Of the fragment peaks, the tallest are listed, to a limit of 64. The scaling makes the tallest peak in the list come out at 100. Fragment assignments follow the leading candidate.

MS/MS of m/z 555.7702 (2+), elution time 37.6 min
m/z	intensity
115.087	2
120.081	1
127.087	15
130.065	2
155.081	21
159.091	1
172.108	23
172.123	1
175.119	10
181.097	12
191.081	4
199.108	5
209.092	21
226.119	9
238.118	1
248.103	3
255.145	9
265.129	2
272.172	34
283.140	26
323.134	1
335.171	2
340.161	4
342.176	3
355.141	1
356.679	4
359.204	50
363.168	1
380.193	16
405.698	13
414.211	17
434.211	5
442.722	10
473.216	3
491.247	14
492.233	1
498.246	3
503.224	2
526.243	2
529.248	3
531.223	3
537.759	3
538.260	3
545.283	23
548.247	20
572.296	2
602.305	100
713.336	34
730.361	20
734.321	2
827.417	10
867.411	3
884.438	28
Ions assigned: 602.305 = y5, 359.204 = y3, 713.336 = y6-NH3, 272.172 = y2, 884.438 = y8, 283.140 = GPQ internal, 545.283 = y4, 155.081 = PG internal, 209.092 = b2-H2O, 730.361 = y6, 548.247 = b6-H2O, 414.211 = y7(2+), 380.193 = PGPQ internal, 127.087 = PG-CO internal, 491.247 = y9(2+), 405.698 = y7-NH3(2+), 442.722 = y8(2+), 827.417 = y7, 175.119 = y1, 226.119 = PQ internal, 255.145 = y2-NH3, 199.108 = a2, 434.211 = y8-NH3(2+), 356.679 = y6-H2O(2+), 340.161 = GPQG internal, 342.176 = y3-NH3, 867.411 = y8-NH3, 734.321 = b7-H2O, 159.091 = immonium W, 363.168 = b4-H2O
Leading candidate: EPGPQGWSPR
Estimated confidence: confident, 99%
Chemical formula: C49H71N15O15
Calculated monoisotopic mass: 1109.5254 Da
Precursor error: +0.4 ppm
Share of listed intensity explained: 87%
Bond coverage: 9 of 9
Protein match: dCTP pyrophosphatase 1 (DCTPP1, Q9H773)
Residues: 78-87
Organism: Homo sapiens
Measured neutral mass: 1109.526 Da
Residues the ladder does not order: none

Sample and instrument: The sample was sourced from Homo sapiens. Acquired with HCD fragmentation.